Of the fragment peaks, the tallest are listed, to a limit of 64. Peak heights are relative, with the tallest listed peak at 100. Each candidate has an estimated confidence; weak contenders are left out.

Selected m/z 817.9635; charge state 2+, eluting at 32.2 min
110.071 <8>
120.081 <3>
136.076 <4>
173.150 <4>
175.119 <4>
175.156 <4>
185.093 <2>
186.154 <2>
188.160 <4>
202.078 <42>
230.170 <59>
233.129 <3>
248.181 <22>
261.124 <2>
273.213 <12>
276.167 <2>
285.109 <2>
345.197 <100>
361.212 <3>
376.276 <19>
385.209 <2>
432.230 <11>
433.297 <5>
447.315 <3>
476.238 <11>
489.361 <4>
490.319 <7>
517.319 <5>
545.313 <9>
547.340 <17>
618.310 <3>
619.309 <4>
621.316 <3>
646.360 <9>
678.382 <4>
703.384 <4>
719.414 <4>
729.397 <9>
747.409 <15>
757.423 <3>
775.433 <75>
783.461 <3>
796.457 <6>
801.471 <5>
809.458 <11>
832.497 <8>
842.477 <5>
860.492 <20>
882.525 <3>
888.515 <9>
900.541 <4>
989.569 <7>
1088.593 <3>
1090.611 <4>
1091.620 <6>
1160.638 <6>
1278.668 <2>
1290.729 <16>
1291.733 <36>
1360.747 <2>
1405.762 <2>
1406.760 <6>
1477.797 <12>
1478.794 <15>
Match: (tmt)-N(deam)SLTTLPMGGGK(tmt) 99%
Chemical formula: C65[13C]8H125N15[15N]2O22S; Monoisotopic mass: 1633.9115 Da; Precursor error: +0.6 ppm; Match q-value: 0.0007; Observed mass: 1633.912 Da
Marked peaks: 230.170 intact tag, 345.197 b1+, 376.276 y1+, 432.230 b2+, 433.297 y2+, 490.319 y3+, 517.319 a3+, 545.313 b3+, 547.340 y4+, 646.360 b4+, 678.382 y5+, 719.414 a5+, 729.397 b5-H2O+, 747.409 b5+, 775.433 y6+, 832.497 a6+, 842.477 b6-H2O+, 860.492 b6+, 888.515 y7+, 989.569 y8+, 1088.593 b8+, 1090.611 y9+, 1290.729 y11+

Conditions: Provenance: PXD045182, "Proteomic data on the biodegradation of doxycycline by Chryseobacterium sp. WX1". Sample: Chryseobacterium sp. P567. Conditions of this sample: strain: WX1; material: cells; time: 24 h; medium: doxycycline degradation medium. Proteins were digested with trypsin. Spectra were acquired by HCD fragmentation; the instrument was Orbitrap Exploris 480.